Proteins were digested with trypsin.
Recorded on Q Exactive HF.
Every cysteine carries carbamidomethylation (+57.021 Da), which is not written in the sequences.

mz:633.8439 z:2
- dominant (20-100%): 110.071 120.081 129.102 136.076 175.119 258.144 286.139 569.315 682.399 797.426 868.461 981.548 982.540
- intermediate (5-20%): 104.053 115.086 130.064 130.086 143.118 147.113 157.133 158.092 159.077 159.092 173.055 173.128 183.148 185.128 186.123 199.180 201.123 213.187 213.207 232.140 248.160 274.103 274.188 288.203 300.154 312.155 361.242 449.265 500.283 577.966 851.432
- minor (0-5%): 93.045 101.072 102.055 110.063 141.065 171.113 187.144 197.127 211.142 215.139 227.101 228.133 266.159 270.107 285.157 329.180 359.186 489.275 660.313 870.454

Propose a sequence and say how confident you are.
DGIIADLGSHLR, probability 99%

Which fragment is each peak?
{"110.071": "immonium H", "868.461": "y8", "682.399": "y6", "286.139": "b3", "175.119": "y1", "797.426": "y7", "569.315": "y5", "258.144": "a3", "981.548": "y9", "173.055": "b2", "185.128": "internal IA", "288.203": "y2", "300.154": "internal IAD", "143.118": "internal GI-CO", "157.133": "internal IA-CO", "158.092": "y1-NH3", "851.432": "y8-NH3", "171.113": "internal GI"}

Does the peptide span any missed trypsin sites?
No.

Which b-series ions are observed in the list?
b2 and b3.

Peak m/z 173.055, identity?
At m/z 173.055: b2, corresponding to the first 2 residues (DG), charge 1+.

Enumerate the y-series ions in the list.
y1, y2, y5, y6, y7, y8 and y9.